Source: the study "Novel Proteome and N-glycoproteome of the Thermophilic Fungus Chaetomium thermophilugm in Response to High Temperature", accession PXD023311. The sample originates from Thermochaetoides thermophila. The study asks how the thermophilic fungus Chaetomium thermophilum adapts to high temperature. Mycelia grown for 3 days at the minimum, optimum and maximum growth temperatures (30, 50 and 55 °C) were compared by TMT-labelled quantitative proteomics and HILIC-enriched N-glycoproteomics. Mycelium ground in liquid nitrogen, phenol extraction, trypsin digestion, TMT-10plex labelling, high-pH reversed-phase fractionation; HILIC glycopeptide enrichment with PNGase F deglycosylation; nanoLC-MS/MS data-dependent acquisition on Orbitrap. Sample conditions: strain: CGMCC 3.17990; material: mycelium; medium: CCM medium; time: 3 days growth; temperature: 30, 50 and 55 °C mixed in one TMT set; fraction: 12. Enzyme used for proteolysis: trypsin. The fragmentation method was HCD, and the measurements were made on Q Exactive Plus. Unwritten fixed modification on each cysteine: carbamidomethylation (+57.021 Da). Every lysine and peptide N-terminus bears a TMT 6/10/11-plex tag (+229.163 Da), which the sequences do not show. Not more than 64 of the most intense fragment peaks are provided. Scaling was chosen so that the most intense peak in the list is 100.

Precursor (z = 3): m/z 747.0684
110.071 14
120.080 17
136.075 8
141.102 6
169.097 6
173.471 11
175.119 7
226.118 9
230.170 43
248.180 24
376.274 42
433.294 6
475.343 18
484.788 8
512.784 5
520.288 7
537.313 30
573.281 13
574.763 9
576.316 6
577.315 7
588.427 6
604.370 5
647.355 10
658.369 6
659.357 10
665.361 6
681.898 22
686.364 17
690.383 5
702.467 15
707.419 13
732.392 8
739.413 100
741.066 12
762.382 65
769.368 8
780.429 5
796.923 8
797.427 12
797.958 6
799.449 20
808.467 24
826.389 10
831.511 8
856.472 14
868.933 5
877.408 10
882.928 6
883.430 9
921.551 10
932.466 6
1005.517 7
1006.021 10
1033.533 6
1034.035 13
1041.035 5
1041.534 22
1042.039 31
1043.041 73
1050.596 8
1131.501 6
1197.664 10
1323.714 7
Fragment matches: 376.274 y1, 475.343 y2, 588.427 y3, 702.467 y4, 831.511 y5, 681.898 y9++, 739.413 y10++, 796.923 y11++, 576.316 b4, 647.355 b5, 762.382 b6, 877.408 b7, 769.368 b12++, 826.389 b13++, 882.928 b14++, 932.466 b15++, 1131.501 b9-NH3, 741.066 p-H2O+++, 120.080 immonium F, 230.170 intact tag, 797.427 y11++ isotope, 883.430 b14++ isotope
Peptide: GTTSAN[+0.9840]DRDFLENIVK
Confidence: near certain
Modifications: deamidation on N6; Calculated monoisotopic mass: 2238.1898 Da; Error: -2.9 ppm; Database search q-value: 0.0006; Organism: Chaetomium thermophilum; Neutral mass: 2238.183 Da